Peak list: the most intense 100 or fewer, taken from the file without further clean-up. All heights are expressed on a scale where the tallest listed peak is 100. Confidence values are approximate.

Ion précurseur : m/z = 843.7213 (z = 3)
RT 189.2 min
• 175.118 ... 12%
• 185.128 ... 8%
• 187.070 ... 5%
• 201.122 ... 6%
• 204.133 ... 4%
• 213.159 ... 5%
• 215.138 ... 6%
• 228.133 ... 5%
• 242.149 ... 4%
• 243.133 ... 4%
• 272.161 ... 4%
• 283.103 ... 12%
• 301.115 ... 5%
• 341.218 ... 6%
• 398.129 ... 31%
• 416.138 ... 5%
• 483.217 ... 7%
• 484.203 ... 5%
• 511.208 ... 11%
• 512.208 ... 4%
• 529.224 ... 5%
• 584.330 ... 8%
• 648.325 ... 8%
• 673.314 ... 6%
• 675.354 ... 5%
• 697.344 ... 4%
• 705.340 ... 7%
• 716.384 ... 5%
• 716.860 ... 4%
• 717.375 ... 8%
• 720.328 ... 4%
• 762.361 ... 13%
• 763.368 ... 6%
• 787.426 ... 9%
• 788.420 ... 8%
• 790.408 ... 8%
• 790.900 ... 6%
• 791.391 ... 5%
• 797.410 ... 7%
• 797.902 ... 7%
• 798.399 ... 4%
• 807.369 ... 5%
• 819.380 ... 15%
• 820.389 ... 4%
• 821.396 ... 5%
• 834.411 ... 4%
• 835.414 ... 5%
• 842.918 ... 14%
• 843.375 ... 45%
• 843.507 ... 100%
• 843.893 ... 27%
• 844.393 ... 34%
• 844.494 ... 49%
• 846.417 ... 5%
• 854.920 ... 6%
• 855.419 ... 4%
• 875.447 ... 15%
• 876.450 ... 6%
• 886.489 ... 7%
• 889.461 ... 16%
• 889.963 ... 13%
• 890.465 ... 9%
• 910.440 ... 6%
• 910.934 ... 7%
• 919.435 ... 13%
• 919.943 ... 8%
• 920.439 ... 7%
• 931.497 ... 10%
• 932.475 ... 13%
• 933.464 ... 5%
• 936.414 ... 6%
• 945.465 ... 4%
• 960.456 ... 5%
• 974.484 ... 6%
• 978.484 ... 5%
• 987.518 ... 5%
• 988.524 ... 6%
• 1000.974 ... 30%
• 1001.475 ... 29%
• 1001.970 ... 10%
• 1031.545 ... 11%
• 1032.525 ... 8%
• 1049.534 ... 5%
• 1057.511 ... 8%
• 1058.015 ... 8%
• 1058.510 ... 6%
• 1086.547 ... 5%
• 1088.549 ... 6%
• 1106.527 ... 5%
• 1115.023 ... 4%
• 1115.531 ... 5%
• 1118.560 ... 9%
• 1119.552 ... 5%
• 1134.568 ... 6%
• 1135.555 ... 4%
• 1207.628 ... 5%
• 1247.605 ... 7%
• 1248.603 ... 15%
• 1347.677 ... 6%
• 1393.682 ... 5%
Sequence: EGNDLYEEFK(cam)ESGVINADDLSK (35%); or EGNDLYEEFKESGVINADDLSK(cam) (30%); or another sequence or form (35%)
These differ only in where the modification sits.
Fragment assignments, assuming the first:
- 398.129: b4-H2O
- 1000.974: y17++
- 1001.475: y17++ iso1
- 875.447: y8
- 919.435: y16++
- 762.361: y7
- 283.103: b3-H2O
- 1031.545: y10
- 511.208: b5-H2O
- 1001.970: y17++ iso2
- 1118.560: y11
- 1058.015: y18++ iso1
- 919.943: y16++ iso1
- 790.408: y14++
- 1057.511: y18++
- 648.325: y6
- 910.934: y16-NH3++
- 1247.605: y12
- 920.439: y16++ iso2
- 876.450: y8 iso1
- 763.368: y7 iso1
- 854.920: y15++
- 910.440: y16-H2O++
- 1058.510: y18++ iso2
- 416.138: b4
- 301.115: b3
- 1115.531: y19++ iso1
- 846.417: y15-NH3++
- 187.070: b2
- 529.224: b5
- 1106.527: y19-NH3++
- 855.419: y15++ iso1
- 512.208: b5-H2O iso1
- 716.860: y13++
- 1115.023: y19++

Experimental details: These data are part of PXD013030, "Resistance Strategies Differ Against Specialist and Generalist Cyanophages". Proteins were subjected to digestion with trypsin. Data were collected with HCD fragmentation on Q Exactive.